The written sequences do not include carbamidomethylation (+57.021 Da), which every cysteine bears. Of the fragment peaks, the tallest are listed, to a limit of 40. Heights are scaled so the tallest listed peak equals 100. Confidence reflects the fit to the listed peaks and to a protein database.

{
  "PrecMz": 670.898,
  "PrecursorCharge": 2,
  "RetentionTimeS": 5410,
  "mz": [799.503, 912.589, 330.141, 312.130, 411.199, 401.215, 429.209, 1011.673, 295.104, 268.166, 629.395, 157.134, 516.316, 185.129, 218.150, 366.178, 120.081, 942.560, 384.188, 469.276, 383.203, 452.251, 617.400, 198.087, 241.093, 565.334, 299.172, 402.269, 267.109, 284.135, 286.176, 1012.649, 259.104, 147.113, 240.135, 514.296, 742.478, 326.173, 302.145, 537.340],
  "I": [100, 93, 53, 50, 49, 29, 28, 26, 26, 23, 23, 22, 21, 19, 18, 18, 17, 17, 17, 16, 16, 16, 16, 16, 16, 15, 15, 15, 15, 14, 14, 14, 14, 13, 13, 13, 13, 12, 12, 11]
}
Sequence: GGGSAVIGLLNALAK
Confidence: confident, 99%
Elemental formula: C59H105N17O18; Calculated monoisotopic mass: 1339.7823 Da; Protein: Cytosol aminopeptidase (pepA, O25294); Protein positions: 283-297; Species: Helicobacter pylori; Measured neutral mass: 1339.781 Da
Peak assignments: [(147.113, "y1"), (157.134, "internal AL-CO"), (185.129, "internal AL"), (218.150, "y2"), (241.093, "b4-H2O"), (259.104, "b4"), (299.172, "internal LNA"), (302.145, "a5"), (312.130, "b5-H2O"), (330.141, "b5"), (401.215, "a6"), (402.269, "y4"), (411.199, "b6-H2O"), (429.209, "b6"), (516.316, "y5"), (629.395, "y6"), (742.478, "y7"), (799.503, "y8"), (912.589, "y9")]

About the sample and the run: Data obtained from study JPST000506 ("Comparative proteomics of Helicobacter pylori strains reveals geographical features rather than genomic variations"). Sample details: organism: Helicobacter pylori. The proteins had been digested by trypsin.